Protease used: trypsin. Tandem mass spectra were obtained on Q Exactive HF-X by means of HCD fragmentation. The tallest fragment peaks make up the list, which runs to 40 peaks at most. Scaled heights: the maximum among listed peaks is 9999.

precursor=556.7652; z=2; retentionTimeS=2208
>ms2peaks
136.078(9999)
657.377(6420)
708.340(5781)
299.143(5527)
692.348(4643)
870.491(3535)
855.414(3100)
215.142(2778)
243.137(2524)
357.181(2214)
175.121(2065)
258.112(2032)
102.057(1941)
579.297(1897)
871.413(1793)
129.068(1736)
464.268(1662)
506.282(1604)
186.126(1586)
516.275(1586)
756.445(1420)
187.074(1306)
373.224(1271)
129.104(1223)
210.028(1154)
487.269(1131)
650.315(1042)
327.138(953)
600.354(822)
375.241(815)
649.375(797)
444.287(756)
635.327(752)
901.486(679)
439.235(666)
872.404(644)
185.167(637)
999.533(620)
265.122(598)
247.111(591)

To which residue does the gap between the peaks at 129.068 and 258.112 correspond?
The residue mass of glutamate (E) is 129.043, which matches the gap of 129.044.

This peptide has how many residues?
10 residues long.

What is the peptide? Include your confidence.
AGEYGEMSIR, 99%

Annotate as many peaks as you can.
102.057 immonium E | 129.068 b2 | 136.078 immonium Y | 175.121 y1 | 258.112 b3 | 375.241 y3 | 506.282 y4 | 635.327 y5 | 692.348 y6 | 855.414 y7